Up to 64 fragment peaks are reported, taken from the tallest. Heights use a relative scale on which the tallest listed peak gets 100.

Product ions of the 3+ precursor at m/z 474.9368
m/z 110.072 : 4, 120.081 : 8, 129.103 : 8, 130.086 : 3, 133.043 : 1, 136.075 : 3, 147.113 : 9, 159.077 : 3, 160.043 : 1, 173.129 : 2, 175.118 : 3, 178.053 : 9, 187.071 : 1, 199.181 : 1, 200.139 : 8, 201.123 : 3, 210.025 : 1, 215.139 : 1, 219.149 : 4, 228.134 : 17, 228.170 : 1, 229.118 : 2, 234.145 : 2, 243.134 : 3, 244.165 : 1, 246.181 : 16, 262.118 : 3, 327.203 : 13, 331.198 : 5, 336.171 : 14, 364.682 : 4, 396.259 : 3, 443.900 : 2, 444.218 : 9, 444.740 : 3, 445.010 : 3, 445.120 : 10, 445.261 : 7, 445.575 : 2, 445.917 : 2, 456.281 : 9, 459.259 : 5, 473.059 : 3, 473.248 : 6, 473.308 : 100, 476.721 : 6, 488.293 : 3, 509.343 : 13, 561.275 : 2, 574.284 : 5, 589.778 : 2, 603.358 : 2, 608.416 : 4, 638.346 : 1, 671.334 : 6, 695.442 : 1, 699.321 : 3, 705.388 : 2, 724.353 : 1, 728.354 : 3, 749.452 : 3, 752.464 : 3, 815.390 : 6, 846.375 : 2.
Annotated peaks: 336.171 = y7^2+, 509.343 = b5, 147.113 = y1, 129.103 = y1-H2O, 671.334 = y7, 815.390 = y9, 331.198 = y3, 574.284 = y6, 459.259 = y5, 608.416 = b6, 364.682 = y8^2+, 130.086 = y1-NH3, 396.259 = b4, 728.354 = y8, 752.464 = b8, 234.145 = y2, 695.442 = b7
First choice: KGPLIVSGPDGAPSK
ID confidence: secure
Close rivals: nothing close
Mods: none
Molecular formula: C63H107N17O20
Theoretical neutral mass: 1421.7878 Da
Precursor error: +0.5 ppm
Bond coverage: 10 of 14
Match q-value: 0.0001
Protein: Sodium- and chloride-dependent creatine transporter 1 (Slc6a8, P28570)
Position in protein: 19-33
Observed mass: 1421.789 Da
Order not shown by the fragments: K1-L4, G11-A12

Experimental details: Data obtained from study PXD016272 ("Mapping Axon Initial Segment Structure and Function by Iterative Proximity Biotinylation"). Sample: Rattus norvegicus. Sample conditions: strain: Sprague-Dawley; material: primary hippocampal neurons; extract: streptavidin pull-down of biotinylated proteins. Enzymatic digestion was performed using trypsin. The fragmentation method was HCD.